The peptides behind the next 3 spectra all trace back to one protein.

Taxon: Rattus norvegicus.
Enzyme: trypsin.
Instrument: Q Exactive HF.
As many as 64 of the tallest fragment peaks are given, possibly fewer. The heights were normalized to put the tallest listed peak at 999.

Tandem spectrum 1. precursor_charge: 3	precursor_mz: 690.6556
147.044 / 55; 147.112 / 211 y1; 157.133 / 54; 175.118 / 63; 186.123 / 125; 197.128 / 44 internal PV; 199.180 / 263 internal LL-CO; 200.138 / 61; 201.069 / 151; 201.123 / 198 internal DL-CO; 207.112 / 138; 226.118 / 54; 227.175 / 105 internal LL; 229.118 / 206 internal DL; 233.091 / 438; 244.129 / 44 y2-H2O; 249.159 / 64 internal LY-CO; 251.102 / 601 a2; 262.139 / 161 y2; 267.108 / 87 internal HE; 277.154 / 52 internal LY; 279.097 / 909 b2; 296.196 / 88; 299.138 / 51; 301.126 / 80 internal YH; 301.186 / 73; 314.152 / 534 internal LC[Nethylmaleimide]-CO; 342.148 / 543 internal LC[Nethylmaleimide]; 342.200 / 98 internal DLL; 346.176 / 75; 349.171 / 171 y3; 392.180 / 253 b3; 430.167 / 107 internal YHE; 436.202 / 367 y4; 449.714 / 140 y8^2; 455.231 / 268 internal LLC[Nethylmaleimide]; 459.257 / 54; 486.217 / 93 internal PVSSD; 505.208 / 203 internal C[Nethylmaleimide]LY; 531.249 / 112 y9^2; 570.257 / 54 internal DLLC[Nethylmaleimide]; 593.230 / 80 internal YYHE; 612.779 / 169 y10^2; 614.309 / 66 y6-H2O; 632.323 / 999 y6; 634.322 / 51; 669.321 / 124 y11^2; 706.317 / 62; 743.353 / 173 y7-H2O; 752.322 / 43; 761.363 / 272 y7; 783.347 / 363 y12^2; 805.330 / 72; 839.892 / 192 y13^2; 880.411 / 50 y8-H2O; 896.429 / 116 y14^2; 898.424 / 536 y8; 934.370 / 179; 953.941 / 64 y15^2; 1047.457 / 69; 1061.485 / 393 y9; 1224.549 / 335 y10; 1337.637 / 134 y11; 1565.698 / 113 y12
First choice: YDLLC[Nethylmaleimide]LYYHEPVSSDK
Confidence: 99%

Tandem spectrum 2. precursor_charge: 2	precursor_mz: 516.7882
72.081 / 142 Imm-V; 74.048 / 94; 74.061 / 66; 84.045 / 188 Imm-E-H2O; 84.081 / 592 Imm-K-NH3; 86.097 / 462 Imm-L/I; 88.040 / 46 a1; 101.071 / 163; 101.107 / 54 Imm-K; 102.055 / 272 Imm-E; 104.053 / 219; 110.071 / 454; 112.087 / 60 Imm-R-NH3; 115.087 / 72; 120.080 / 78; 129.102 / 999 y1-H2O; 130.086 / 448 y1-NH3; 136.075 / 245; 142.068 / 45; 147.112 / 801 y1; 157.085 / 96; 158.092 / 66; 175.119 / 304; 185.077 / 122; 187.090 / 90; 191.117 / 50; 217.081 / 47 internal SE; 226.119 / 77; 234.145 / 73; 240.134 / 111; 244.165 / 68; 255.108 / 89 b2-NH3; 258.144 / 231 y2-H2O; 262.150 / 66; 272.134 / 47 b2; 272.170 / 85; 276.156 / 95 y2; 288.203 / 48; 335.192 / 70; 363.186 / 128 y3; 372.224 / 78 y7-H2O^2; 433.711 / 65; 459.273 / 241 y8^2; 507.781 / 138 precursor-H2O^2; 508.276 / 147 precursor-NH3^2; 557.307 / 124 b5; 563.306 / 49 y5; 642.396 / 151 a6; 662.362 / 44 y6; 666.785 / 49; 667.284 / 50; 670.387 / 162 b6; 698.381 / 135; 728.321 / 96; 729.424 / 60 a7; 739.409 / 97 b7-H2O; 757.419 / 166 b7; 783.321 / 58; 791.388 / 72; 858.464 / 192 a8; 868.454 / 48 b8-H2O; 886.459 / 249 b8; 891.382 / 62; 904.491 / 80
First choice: DRVVSLSEK
Confidence: 99%

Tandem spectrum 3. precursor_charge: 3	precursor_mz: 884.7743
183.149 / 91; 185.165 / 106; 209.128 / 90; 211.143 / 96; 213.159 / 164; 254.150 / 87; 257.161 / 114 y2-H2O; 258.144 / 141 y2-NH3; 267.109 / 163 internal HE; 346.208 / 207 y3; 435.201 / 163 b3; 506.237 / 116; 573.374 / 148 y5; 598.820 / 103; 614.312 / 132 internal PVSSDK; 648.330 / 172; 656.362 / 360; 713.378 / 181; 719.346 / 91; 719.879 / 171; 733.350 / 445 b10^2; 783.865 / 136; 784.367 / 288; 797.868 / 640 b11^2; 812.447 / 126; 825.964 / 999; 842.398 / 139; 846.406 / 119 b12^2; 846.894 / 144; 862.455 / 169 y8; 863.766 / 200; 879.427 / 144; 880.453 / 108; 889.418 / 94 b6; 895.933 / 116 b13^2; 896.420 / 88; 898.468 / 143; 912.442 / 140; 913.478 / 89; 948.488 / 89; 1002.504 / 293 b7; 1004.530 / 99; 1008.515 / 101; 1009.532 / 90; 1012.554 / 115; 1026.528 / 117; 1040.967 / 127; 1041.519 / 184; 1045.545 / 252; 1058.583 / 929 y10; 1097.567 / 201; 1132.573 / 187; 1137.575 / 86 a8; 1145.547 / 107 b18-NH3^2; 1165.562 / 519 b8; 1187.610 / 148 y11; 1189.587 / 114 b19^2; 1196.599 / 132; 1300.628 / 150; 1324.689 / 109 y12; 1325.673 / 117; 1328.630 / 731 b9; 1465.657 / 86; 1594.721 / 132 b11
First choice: RYDLLC[Nethylmaleimide]LYYHEPVSSDKVAQK
Confidence: 99%

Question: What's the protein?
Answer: Calsequestrin-2 (Casq2, P51868).

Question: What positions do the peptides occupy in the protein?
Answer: DRVVSLSEK (32-40), RYDLLCLYYHEPVSSDKVAQK (48-68), YDLLCLYYHEPVSSDK (49-64).

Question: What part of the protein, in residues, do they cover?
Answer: 30 of 413 residues; coverage 7%.